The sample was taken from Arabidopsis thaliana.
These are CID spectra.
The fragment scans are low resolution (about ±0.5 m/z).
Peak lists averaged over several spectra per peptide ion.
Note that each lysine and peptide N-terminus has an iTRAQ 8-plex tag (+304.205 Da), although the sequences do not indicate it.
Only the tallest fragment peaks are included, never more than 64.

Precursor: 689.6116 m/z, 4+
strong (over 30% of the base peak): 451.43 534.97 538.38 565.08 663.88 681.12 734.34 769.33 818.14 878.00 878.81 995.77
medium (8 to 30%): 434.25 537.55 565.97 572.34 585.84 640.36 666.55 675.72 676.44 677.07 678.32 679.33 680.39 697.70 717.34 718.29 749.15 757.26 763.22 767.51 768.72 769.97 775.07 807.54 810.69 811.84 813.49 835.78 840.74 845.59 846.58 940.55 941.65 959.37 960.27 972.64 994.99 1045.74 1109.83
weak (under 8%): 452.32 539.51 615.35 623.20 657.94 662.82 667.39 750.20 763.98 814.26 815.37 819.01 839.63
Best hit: ELHVGLDPTTEEEYATQSK (0.99)
Modifications: only the fixed ones; Chemical formula: C106[13C]14H191N29[15N]2O42; Calculated monoisotopic mass: 2754.4173 Da; Share of listed intensity explained: 28%; From protein: Acylamino-acid-releasing enzyme (AARE, Q84LM4); Taxon: Arabidopsis thaliana; Order not fixed by the main ion series: L2-G5, L6-D7, P8-E11, Y14-A15
Assigned peaks:
- y1, 451.43
- y1 13C, 452.32
- b7^2, 534.97
- y2, 538.38
- y2 13C, 539.51
- y3, 666.55
- y3 13C, 667.39
- b11^2, 749.15
- y4, 767.51
- y18^3, 775.07
- b12^2, 813.49
- b5, 840.74
- b13^2, 878.00
- b15^2, 994.99
- b16^2, 1045.74
- b17^2, 1109.83